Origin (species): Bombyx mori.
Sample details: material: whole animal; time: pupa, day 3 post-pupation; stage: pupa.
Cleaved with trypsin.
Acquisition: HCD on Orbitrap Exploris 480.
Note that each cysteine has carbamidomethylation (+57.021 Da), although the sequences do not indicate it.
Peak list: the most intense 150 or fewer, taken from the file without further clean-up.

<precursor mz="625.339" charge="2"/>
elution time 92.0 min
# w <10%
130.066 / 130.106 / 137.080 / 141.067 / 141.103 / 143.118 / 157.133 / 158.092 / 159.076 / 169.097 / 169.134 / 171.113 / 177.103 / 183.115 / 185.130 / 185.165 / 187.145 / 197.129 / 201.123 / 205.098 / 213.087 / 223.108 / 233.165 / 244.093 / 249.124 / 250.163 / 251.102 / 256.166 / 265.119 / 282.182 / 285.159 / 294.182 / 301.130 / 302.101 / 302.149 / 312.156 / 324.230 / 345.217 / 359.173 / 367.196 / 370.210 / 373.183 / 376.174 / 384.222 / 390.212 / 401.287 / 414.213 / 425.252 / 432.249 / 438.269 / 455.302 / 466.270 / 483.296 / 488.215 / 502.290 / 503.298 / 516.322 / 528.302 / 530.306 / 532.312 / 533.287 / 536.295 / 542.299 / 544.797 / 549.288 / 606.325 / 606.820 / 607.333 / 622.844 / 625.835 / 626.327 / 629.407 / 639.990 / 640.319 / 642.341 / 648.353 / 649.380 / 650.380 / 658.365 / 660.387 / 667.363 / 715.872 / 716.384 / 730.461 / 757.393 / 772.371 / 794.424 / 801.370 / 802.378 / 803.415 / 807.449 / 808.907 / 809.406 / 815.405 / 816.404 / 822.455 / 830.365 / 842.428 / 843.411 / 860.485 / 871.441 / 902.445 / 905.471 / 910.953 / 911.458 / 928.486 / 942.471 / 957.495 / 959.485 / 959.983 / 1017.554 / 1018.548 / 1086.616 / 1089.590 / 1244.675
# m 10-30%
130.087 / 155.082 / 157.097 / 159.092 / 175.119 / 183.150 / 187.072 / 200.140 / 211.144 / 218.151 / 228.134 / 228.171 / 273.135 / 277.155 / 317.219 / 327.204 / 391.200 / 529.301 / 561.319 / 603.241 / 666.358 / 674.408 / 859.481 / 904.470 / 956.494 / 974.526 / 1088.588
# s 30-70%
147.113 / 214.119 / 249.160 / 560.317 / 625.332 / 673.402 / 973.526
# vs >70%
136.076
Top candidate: YLNWIGINTR
Match probability: 0.99
Modified residues: none; Molecular formula: C58H88N16O15; Calculated monoisotopic mass: 1248.6615 Da; Share of listed intensity explained: 34%; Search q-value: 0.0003; Neutral mass: 1248.663 Da; Residues whose order the peaks leave open: N8-T9
Interpreted peaks: 136.076 Y immonium; 137.080 Y immonium isotope; 158.092 y1-NH3; 159.092 W immonium; 175.119 y1; 249.160 a2; 250.163 a2 isotope; 277.155 b2; 285.159 int. GIN; 373.183 b3-H2O; 390.212 y3; 391.200 b3; 414.213 int. LNW; 503.298 y4; 560.317 y5; 561.319 y5 isotope; 673.402 y6; 674.408 y6 isotope; 859.481 y7; 860.485 y7 isotope; 956.494 b8-H2O; 957.495 b8-H2O isotope; 973.526 y8; 974.526 y8 isotope; 1086.616 y9